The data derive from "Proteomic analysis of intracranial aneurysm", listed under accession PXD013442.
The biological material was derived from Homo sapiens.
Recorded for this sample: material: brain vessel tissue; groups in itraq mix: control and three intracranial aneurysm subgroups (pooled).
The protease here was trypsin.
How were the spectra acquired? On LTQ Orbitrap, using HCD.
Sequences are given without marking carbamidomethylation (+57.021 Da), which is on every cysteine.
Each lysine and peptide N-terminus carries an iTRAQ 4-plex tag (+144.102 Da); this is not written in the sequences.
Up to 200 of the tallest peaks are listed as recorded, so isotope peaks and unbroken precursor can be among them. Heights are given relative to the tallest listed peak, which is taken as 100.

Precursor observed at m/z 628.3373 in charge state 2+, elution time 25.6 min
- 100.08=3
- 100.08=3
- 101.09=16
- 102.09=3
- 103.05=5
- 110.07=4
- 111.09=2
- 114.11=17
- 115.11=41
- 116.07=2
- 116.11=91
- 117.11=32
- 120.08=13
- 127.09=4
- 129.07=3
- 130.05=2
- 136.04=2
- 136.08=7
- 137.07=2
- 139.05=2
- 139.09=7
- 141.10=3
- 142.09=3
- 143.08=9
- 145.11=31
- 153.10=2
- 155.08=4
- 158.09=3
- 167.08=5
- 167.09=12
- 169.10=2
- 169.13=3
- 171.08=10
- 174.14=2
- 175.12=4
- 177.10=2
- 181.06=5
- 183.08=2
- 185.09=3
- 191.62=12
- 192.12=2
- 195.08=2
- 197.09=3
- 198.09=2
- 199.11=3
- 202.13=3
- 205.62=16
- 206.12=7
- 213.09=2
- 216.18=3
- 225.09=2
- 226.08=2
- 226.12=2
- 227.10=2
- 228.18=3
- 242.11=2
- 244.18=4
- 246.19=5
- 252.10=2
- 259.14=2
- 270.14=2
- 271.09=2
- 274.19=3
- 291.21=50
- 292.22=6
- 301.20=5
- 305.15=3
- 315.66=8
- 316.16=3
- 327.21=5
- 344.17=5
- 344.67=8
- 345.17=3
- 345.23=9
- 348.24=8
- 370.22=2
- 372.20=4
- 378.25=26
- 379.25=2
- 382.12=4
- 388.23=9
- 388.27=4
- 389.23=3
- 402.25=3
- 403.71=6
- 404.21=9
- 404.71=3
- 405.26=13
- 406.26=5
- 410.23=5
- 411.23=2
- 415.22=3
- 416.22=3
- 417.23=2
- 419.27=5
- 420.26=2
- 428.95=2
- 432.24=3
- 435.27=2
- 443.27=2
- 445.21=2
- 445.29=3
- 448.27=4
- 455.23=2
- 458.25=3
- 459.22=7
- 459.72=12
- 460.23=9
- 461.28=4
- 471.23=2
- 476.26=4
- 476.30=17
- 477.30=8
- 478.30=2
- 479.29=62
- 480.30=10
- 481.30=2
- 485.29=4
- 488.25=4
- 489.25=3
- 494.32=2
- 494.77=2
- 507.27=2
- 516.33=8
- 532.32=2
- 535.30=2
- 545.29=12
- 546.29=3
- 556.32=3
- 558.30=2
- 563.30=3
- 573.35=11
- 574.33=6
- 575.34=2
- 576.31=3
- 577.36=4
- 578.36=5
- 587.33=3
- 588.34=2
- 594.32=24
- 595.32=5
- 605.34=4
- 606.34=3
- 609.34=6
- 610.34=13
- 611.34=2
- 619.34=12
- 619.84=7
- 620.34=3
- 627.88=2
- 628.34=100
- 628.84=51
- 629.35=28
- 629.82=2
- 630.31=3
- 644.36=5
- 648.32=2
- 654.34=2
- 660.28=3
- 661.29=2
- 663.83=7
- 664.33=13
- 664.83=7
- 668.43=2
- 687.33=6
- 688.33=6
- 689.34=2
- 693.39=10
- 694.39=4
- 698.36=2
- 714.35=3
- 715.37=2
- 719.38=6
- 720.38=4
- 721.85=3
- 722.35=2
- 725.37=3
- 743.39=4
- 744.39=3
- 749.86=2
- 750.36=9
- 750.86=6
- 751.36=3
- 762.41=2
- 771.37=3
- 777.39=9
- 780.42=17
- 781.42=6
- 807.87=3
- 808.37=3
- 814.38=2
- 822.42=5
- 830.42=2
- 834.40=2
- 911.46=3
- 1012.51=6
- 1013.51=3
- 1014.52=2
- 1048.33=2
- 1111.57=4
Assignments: 628.34 [precursor++], 116.11 [tag reporter], 479.29 [y3+], 628.84 [precursor++ iso1], 291.21 [y1+], 115.11 [tag reporter], 117.11 [tag reporter], 145.11 [cleaved tag], 629.35 [precursor++ iso2], 378.25 [y2+], 594.32 [y4+], 780.42 [y6+], 114.11 [tag reporter], 545.29 [b4-H2O+], 619.34 [precursor-H2O++], 480.30 [y3+ iso1], 693.39 [y5+], 345.23 [b2+], 777.39 [b6+], 619.84 [precursor-H2O++ iso1], 781.42 [y6+ iso1], 1012.51 [y8+], 292.22 [y1+ iso1], 644.36 [b5-H2O+], 327.21 [b2-H2O+], 595.32 [y4+ iso1], 244.18 [b1+], 461.28 [y3-H2O+], 476.26 [b3+], 694.39 [y5+ iso1], 448.27 [a3+], 563.30 [b4+], 458.25 [b3-H2O+], 1013.51 [y8+ iso1], 274.19 [y1-NH3+], 216.18 [a1+], 576.31 [y4-H2O+], 911.46 [y7+], 620.34 [precursor-H2O++ iso2], 546.29 [b4-H2O+ iso1], 481.30 [y3+ iso2], 535.30 [a4+], 379.25 [y2+ iso1], 762.41 [y6-H2O+], 1014.52 [y8+ iso2]
Sequence: VTMSVDTSK (0.90)
Elemental formula: C47[13C]6H94N12[15N]2O18S; Theoretical neutral mass: 1254.6733 Da; Share of listed intensity explained: 52%; Cleavages seen: 8 of 8; Source protein: Immunoglobulin heavy variable 4-28 (IGHV4-28, A0A0C4DH34); Protein positions: 87-95; Protein's organism: Homo sapiens; Observed mass: 1254.660 Da; Order not shown by the fragments: none